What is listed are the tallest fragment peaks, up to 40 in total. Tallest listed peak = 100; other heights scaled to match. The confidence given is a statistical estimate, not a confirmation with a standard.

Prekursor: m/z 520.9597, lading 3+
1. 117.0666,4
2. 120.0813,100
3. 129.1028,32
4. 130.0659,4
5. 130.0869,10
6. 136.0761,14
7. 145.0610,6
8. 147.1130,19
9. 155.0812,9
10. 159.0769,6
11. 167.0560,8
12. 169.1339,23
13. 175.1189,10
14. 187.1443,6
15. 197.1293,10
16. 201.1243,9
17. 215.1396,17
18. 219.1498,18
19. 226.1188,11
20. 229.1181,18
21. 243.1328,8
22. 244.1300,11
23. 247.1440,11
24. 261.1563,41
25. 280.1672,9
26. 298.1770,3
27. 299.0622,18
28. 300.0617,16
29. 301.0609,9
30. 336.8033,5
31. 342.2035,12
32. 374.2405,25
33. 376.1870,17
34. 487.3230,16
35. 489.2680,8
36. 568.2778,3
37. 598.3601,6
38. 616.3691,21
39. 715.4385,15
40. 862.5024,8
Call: GSSGPVTLFVEILNK [99%]
Molecular formula: C71H117N17O22
Precursor error: +0.9 ppm
Share of listed intensity explained: 83%
Bond coverage: 8 of 14
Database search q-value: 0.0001
Residues whose order the peaks leave open: G1-S2, S3-L8
Matched peaks:
1. 117.0666,4 (a2)
2. 120.0813,100 (imm F)
3. 129.1028,32 (y1-18)
4. 130.0659,4 (?)
5. 130.0869,10 (y1-17)
6. 136.0761,14 (?)
7. 145.0610,6 (b2)
8. 147.1130,19 (y1)
9. 155.0812,9 (GP internal)
10. 159.0769,6 (?)
11. 167.0560,8 (?)
12. 169.1339,23 (PV-28 internal)
13. 175.1189,10 (?)
14. 187.1443,6 (TL-28 internal)
15. 197.1293,10 (PV internal)
16. 201.1243,9 (VT internal)
17. 215.1396,17 (TL internal)
18. 219.1498,18 (FV-28 internal)
19. 226.1188,11 (?)
20. 229.1181,18 (VE internal)
21. 243.1328,8 (EI internal)
22. 244.1300,11 (y2-17)
23. 247.1440,11 (FV internal)
24. 261.1563,41 (y2)
25. 280.1672,9 (PVT-18 internal)
26. 298.1770,3 (PVT internal)
27. 299.0622,18 (?)
28. 300.0617,16 (?)
29. 301.0609,9 (?)
30. 336.8033,5 (?)
31. 342.2035,12 (VEI internal)
32. 374.2405,25 (y3)
33. 376.1870,17 (FVE internal)
34. 487.3230,16 (y4)
35. 489.2680,8 (LFVE internal)
36. 568.2778,3 (b7-18)
37. 598.3601,6 (y5-18)
38. 616.3691,21 (y5)
39. 715.4385,15 (y6)
40. 862.5024,8 (y7)

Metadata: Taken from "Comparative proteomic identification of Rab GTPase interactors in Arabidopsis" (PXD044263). The material is from Arabidopsis thaliana. Conditions of this sample: strain: Col-0; material: roots; treatment: naphthyl acetic acid; dose: 5 µM; time: 3 days after treatment (17 days growth); medium: 0.3x Murashige and Skoog, 1% sucrose, liquid; extract: anti-GFP co-immunoprecipitation of crosslinked microsomes. The peptides come from proteins digested with trypsin. Analysis was carried out on Q Exactive.